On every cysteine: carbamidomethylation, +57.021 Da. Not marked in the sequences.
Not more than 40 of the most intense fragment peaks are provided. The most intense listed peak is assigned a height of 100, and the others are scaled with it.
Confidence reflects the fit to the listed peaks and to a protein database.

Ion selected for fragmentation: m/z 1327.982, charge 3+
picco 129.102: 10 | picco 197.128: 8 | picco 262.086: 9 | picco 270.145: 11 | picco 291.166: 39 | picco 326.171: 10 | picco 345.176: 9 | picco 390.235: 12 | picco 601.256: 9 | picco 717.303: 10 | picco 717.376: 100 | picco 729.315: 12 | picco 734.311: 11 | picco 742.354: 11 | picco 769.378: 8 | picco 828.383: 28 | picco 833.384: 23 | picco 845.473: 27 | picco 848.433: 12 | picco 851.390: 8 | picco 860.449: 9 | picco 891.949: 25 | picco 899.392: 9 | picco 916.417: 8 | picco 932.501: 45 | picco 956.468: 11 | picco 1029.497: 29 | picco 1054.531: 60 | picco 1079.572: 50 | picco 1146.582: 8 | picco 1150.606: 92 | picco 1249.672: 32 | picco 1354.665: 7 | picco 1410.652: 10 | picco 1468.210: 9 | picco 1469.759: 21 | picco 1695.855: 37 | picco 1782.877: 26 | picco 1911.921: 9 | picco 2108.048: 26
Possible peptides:
1) SSIGQNM[+15.9949]VTIVQSNGNLDPVESPEGYVAFSKPTEVSGK (99%)
Modifications: oxidation on M7
Molecular formula: C171H273N45O62S
Theoretical neutral mass: 3980.9313 Da
Matched intensity: 88%
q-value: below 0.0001
From protein: Transferrin receptor protein 1 (Tfrc, Q62351)
Location: 196-233
Residues the ladder does not order: S1-G4, Q5-M7, T9-I10, S13-D18, P19-V20, P23-E24, G25-Y26, P32-E34, S36-K38
Assignments: 291.166 y3+ +SGK, 390.235 y4+ +V, 717.376 y7+ +PTE, 845.473 y8+ +K, 932.501 y9+ +S, 1079.572 y10+ +F, 1150.606 y11+ +A, 1249.672 y12+ +V, 1469.759 y14+ +GY, 1695.855 y16+ +PE, 848.433 y16++, 1782.877 y17+ +S, 891.949 y17++, 1911.921 y18+ +E, 956.468 y18++, 2108.048 y20+ +PV, 1054.531 y20++, 1354.665 y26++, 1468.210 y28++ +VQ, 345.176 b4+, 734.311 b7+ +QNM[+15.9949], 833.384 b8+ +V, 1146.582 b11+ +TIV, 129.102 y1-H2O+, 270.145 b3-H2O+, 769.378 b8-CH4SO+, 916.417 b9-H2O+, 1029.497 b10-H2O+, 197.128 int. PV, 262.086 int. NM[+15.9949], 326.171 int. LDP

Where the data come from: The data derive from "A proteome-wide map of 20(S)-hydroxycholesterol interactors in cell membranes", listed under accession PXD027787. The biological source of the sample is Mus musculus. Cleaved with trypsin. Precursors were fragmented using HCD.